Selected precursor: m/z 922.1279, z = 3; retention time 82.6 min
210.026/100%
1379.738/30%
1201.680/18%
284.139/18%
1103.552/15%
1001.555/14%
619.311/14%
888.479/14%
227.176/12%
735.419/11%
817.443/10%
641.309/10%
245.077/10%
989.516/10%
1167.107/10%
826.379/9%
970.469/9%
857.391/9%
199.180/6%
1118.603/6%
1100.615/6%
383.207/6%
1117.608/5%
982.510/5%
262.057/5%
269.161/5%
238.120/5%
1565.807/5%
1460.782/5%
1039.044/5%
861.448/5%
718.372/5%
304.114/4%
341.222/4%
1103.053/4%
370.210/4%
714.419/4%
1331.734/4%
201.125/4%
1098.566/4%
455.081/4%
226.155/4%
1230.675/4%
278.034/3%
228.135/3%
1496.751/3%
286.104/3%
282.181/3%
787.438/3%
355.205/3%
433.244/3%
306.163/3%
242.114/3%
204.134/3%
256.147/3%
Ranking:
1. TSDEPSAISSSELETLKQEILAEMR 90%
Elemental formula: C115H194N30O46S
Precursor error: +4.9 ppm
Share of listed intensity explained: 13%
From protein: VASP tetramerisation domain-containing protein (DPMN_089141, A0A9D4KW75)
Position in protein: 50-74
Stretches of unproven order: T1-D3, E4-A7, S9-E12, E19-E23, M24-R25
Annotated peaks: 286.104 b3-H2O, 304.114 b3, 306.163 y2, 787.438 y13 2+, 861.448 y7, 982.510 y17 2+, 989.516 y8, 1039.044 y18 2+, 1117.608 y9, 1118.603 y9 isotope, 1230.675 y10, 1331.734 y11, 1460.782 y12

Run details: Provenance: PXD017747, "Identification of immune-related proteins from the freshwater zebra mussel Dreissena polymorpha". Sample source (organism): Dreissena polymorpha. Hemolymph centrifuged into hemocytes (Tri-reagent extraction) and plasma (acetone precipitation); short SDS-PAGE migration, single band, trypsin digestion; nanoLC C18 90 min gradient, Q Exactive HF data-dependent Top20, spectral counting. Protease: trypsin. Instrument for these spectra: Q Exactive HF.